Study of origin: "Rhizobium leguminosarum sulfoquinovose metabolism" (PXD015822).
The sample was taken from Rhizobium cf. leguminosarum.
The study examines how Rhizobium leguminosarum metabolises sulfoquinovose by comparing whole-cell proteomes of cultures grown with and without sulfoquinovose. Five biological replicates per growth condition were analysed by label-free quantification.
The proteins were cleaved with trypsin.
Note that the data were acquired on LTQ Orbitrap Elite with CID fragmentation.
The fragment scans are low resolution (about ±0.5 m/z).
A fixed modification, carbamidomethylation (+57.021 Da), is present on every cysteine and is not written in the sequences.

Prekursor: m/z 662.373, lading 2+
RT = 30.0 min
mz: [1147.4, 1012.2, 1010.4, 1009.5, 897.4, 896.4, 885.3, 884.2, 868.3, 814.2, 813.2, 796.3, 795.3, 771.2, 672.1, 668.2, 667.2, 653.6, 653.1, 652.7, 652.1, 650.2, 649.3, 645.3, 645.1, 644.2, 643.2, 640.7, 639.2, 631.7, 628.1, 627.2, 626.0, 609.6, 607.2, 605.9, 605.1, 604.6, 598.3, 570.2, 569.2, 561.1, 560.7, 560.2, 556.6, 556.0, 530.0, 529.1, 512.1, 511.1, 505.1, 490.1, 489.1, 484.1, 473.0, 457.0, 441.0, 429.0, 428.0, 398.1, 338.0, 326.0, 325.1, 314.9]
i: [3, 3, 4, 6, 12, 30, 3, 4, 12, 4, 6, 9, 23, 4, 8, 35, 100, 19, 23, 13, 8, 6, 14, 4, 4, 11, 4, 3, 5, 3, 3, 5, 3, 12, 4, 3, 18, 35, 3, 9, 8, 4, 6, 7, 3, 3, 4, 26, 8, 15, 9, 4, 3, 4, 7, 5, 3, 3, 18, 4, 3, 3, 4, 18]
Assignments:
- y5, 473.0
- y6 +P, 570.2
- y7 +P, 667.2
- y8 +K, 795.3
- y9 +T, 896.4
- y10 +L, 1009.5
- y10(2+), 505.1
- y11(2+) +Q, 569.2
- y12(2+) +A, 604.6
- b3 +DAQ, 314.9
- b4 +L, 428.0
- b5 +T, 529.1
- y7-H2O, 649.3
- b5-H2O, 511.1
- b6-H2O, 639.2
- p-H2O(2+), 653.1
- b4 isotope, 429.0
- b5 isotope, 530.0
- y7 isotope, 668.2
- y8 isotope, 796.3
- y9 isotope, 897.4
- y10 isotope, 1010.4
Peptide call: DAQLTKPPGALGR, 99%
Molecular formula: C57H98N18O18; Bond coverage: 8 of 12; Neutral mass: 1322.731 Da